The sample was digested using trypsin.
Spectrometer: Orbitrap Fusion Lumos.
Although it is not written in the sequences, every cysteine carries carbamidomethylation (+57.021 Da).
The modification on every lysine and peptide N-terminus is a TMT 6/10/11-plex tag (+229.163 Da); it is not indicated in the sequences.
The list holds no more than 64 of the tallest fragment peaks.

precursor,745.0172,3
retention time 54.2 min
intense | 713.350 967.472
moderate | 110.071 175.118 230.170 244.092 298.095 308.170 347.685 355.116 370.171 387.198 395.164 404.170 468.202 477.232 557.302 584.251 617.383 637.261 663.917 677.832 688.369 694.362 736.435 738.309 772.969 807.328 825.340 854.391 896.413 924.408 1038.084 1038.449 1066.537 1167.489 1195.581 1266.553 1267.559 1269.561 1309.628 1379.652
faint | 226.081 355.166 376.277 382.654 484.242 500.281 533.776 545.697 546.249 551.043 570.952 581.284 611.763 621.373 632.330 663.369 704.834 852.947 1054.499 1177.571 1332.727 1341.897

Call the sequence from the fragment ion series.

Since the precursor at m/z 745.0172 has charge 3+, its neutral mass is 2232.030 Da.

y series | from C-terminus | start H2O + H+ (19.018):
y1 175.118: +156.100 = R
y3 387.198: +212.080 = maybe D + P; order not shown
y4 500.281: +113.083 = L/I
y5 557.302: +57.021 = G
y6 694.362: +137.060 = H
y7 854.391: +160.029 = C(+57.02)
y8 967.472: +113.081 = L/I
y9 1066.537: +99.065 = V
y10 1195.581: +129.044 = E
y11 1309.628: +114.047 = N
From the last y ion to the intact peptide (MH+): 923.41 = a gap that this step does not resolve

The b-ion series, read from the N-terminus, with a start of 1.007 (one proton):
b2 477.232: +476.225 = maybe C(+57.02) + S, after taking off the terminal +229.16; order not shown
b3 637.261: +160.029 = C(+57.02)
b4 738.309: +101.048 = T
b5 825.340: +87.031 = S
b6 924.408: +99.068 = V
b7 1038.449: +114.041 = N
b8 1167.489: +129.040 = E
b9 1266.553: +99.064 = V
b10 1379.652: +113.099 = L/I

Together the steps give {476.225}CTSVNEVLCHGL{212.080}R, with each open stretch written as its mass. Any L could be I.

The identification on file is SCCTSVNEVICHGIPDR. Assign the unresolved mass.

The gap of 476.225 is [TMT6plex]-SC[Carbamidomethyl], calculated 476.226.
The gap of 212.080 is PD, calculated 212.080.
The peptide's calculated mass is 2232.029 Da.

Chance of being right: 99%
Peak annotations:
- 175.12: y1
- 387.20: y3
- 500.28: y4
- 557.30: y5
- 694.36: y6
- 347.69: y6 2+
- 854.39: y7
- 967.47: y8
- 484.24: y8 2+
- 1066.54: y9
- 533.78: y9 2+
- 1195.58: y10
- 1309.63: y11
- 477.23: b2
- 637.26: b3
- 738.31: b4
- 825.34: b5
- 924.41: b6
- 1038.45: b7
- 1167.49: b8
- 1266.55: b9
- 1379.65: b10
- 370.17: y3-NH3
- 1177.57: y10-H2O
- 807.33: b5-H2O
- 896.41: a6
- 226.08: internal NE-H2O
- 244.09: internal NE
- 298.10: internal CH
- 308.17: internal HGI
- 355.12: internal CHG
- 468.20: internal ICHG
- 110.07: Imm-H
- 230.17: whole tag
- 1267.56: b9 isotope